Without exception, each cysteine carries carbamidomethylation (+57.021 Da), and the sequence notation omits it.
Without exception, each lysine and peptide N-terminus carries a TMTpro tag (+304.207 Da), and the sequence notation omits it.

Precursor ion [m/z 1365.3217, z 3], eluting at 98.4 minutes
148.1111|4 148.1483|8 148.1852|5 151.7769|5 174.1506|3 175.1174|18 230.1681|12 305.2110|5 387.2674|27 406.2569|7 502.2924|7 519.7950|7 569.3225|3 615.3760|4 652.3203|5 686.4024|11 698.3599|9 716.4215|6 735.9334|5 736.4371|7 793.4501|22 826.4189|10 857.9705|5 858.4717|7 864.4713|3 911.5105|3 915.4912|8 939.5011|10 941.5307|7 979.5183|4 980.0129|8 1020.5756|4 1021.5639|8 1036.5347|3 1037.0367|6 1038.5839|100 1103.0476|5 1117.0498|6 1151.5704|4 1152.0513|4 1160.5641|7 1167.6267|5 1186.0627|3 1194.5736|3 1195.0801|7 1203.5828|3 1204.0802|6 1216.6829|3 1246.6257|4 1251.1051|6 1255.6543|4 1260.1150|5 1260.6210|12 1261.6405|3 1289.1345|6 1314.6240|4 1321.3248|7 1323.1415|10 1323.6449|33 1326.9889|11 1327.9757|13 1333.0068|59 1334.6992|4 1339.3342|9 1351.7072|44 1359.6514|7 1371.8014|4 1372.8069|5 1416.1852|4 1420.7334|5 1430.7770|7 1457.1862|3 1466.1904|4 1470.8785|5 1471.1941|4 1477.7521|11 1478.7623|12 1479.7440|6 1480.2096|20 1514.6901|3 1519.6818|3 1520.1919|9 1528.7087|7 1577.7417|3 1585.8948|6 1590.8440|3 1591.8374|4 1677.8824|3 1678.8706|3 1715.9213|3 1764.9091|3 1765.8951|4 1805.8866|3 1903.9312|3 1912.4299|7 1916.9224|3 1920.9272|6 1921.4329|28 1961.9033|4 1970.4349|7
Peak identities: y1 (175.1174), y3 (387.2674), y4 (502.2924), y5 (615.3760), y6 (716.4215), y8 (941.5307), y9 (1038.5839), y9++ (519.7950), y10 (1167.6267), y12 (1351.7072), b1 (406.2569), b2 (569.3225), b3 (698.3599), b4 (826.4189), b5 (939.5011), b6 (1371.8014), b6++ (686.4024), b7 (1470.8785), b7++ (735.9334), b8 (1585.8948), b8++ (793.4501), b9++ (857.9705), b11++ (979.5183), b12++ (1036.5347), b15++ (1203.5828), b16++ (1260.1150), y9-H2O (1020.5756), y9-NH3 (1021.5639), y13-H3PO4 (1420.7334), y14-H3PO4 (1477.7521), y15-H3PO4 (1590.8440), y17-H3PO4 (1764.9091), b15-H2O++ (1194.5736), b16-H2O++ (1251.1051), b18-H3PO4++ (1323.1415), b21-H2O++ (1519.6818), b21-NH3++ (1520.1919), a5 (911.5105), parent-NH3+++ (1359.6514), int(PPQTLD) (652.3203), intact tag (305.2110), b7++ 13C (736.4371), b9++ 13C (858.4717), b11++ 13C (980.0129), b12++ 13C (1037.0367), b15-H2O++ 13C (1195.0801), b15++ 13C (1204.0802), b16++ 13C (1260.6210), b6 13C (1372.8069), y14-H3PO4 13C (1478.7623), y15-H3PO4 13C (1591.8374)
Hits:
* TYEQIKVDENENCSSLGS[Phospho]PSEPPQTLDLVR (high, 98%)
Modified residues: phosphorylation on S18 | Calculated mass: 4092.9848 Da | Error: -10.1 ppm | Cleavages seen: 22 of 29 | Order not fixed by the main ion series: N10-E11, C13-S15, G17-S18, P19-S20, P23-Q24, L28-V29

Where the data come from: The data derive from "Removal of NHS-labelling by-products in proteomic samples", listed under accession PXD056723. Organisms in this study: Homo sapiens and Bos taurus. Conditions of this sample: strain: Expi293; material: cell line tryptic peptides; treatment: pooled quench conditions; extract: phosphopeptide enriched (Zr IMAC); pooled channels: Tris, hydroxylamine, methylamine quench. The digest was prepared with trypsin. MS instrument: Orbitrap Ascend | fragmentation: HCD.